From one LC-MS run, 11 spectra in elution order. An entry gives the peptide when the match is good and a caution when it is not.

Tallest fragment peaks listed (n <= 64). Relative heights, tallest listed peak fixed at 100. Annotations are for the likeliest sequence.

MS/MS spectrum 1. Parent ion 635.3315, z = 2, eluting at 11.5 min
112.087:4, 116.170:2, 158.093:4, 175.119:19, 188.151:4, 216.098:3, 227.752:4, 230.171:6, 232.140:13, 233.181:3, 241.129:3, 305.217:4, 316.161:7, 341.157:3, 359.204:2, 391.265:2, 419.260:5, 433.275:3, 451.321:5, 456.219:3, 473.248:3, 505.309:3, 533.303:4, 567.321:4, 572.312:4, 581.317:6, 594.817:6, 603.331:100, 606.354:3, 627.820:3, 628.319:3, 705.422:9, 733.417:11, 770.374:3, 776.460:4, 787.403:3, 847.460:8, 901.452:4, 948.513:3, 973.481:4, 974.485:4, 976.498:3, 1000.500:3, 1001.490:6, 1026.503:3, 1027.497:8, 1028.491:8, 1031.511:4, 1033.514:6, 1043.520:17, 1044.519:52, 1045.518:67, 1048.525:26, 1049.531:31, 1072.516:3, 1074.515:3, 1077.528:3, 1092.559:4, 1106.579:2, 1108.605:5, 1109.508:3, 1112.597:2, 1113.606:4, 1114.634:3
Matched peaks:
precursor-64^2+ 603.331
y1 175.119
b4 733.417
a4 705.422
b5 847.460
b1 419.260
b2 533.303
cleaved tag 305.217
R-17 immonium 112.087
y1-17 158.093
a3 606.354
y4-64 473.248
a2 505.309
y7-64 787.403
b7-18 1077.528
b6 948.513
a1 391.265
y3-64 359.204
ID: (+304.21)-NNTVNTM(+15.99)R (85%)

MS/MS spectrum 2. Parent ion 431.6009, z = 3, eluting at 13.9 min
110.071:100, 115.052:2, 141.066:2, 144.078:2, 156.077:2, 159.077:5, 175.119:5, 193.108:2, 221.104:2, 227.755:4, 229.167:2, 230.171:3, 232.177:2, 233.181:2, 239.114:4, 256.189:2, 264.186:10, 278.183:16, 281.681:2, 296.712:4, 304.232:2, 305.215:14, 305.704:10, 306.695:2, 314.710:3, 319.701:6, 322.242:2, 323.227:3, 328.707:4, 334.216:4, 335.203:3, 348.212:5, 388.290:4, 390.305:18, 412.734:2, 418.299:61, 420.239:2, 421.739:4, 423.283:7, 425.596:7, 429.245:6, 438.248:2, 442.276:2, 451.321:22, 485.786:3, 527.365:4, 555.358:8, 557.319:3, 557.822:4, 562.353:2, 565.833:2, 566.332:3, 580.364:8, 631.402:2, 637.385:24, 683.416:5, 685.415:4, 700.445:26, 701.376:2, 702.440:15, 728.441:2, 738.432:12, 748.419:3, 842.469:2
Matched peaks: none
ID: not identified

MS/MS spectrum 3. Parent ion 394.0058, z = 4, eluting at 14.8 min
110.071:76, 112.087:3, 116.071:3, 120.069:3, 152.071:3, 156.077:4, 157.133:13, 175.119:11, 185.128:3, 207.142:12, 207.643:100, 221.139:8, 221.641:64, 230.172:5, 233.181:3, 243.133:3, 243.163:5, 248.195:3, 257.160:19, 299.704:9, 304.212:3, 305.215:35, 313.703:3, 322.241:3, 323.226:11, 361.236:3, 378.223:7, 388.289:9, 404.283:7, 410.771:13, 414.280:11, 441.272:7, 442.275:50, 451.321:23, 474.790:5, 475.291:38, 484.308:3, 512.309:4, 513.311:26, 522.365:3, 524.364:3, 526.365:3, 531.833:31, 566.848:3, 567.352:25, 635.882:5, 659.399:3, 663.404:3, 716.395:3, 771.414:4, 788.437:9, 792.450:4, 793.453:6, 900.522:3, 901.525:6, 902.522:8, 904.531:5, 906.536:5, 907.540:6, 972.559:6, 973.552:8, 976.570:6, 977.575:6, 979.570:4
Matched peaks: none
ID: no reliable match

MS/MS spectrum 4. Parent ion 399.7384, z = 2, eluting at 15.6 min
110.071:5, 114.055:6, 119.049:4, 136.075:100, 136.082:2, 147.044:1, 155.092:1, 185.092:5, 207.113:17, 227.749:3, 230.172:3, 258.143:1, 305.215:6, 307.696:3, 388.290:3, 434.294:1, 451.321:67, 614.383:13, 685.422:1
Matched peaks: none
ID: not identified

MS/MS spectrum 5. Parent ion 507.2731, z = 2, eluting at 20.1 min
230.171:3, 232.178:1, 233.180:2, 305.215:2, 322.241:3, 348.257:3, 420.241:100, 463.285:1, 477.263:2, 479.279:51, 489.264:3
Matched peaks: none
ID: no peptide assigned

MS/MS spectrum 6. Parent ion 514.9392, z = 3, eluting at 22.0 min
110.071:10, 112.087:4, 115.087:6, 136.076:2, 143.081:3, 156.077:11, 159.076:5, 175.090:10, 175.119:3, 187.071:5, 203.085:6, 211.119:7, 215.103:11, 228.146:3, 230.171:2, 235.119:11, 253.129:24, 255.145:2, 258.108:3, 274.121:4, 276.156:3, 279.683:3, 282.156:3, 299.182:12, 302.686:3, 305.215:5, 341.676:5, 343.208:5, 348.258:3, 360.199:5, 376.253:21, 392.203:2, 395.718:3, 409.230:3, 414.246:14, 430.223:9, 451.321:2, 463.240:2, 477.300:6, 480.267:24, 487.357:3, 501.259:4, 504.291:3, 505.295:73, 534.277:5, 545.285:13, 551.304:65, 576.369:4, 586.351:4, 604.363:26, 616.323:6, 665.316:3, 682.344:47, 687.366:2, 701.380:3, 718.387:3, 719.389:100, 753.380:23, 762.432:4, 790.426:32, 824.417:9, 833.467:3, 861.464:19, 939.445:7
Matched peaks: none
ID: unidentified

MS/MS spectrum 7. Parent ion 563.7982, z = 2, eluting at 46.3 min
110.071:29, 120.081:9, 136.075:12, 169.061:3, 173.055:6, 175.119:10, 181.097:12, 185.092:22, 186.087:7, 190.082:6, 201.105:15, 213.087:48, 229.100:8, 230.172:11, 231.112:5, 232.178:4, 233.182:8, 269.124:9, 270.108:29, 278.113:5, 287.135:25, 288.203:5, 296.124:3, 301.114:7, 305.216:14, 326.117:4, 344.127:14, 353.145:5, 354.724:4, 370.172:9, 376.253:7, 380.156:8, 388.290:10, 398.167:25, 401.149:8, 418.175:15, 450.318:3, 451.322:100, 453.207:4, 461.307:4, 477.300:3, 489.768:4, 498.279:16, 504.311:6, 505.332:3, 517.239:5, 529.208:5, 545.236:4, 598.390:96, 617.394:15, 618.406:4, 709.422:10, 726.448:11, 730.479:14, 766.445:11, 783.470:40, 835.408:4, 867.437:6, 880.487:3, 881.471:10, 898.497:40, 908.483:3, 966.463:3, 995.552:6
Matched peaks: none
ID: unknown

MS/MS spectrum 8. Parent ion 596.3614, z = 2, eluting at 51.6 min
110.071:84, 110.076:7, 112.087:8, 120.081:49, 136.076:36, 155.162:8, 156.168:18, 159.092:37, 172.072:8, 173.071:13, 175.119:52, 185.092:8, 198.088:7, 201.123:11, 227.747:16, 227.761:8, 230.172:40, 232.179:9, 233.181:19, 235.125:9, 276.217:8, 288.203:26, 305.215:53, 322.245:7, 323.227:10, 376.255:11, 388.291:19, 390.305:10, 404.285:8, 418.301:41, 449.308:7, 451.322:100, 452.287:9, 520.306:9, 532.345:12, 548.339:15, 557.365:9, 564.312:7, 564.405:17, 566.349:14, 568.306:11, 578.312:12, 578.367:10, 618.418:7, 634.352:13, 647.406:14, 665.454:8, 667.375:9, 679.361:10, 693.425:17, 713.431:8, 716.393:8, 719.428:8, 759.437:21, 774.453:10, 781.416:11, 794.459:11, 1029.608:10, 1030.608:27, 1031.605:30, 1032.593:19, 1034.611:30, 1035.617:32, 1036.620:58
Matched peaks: none
ID: unknown

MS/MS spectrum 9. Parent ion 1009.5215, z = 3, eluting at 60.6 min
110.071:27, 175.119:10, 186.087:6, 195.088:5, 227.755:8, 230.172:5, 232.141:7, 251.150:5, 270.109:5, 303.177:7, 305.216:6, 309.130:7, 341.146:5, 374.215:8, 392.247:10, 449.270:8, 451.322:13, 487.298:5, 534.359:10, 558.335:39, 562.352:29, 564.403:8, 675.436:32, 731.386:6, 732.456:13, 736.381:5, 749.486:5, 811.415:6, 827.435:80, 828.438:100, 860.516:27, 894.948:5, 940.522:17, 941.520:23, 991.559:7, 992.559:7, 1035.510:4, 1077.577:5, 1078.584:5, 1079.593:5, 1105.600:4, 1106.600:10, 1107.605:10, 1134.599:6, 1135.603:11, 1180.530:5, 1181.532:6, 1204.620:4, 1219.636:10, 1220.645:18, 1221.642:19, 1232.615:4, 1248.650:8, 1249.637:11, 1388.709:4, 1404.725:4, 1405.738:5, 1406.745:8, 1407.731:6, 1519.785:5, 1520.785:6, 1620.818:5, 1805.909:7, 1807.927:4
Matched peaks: none
ID: no peptide assigned

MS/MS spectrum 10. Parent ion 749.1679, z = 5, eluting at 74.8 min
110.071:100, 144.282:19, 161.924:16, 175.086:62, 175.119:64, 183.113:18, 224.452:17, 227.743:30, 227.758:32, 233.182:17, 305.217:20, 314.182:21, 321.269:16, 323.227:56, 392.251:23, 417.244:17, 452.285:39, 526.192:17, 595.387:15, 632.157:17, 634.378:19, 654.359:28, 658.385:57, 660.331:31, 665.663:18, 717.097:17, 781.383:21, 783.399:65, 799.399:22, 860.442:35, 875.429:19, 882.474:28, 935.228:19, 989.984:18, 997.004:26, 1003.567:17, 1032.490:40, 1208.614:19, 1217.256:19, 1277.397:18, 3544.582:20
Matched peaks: none
ID: unidentified

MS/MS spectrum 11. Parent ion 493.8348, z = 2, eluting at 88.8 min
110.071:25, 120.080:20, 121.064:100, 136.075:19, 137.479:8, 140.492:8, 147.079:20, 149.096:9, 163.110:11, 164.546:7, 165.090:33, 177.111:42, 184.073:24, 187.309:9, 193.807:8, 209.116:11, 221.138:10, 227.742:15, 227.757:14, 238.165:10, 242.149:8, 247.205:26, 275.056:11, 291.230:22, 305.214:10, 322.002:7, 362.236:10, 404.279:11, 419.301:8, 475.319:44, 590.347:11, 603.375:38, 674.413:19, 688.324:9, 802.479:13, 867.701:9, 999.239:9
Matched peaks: none
ID: unidentified

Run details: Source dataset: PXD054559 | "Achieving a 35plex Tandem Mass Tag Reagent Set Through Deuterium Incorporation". Sample origin: Homo sapiens. The peptides come from proteins digested with trypsin. The method of fragmentation was HCD.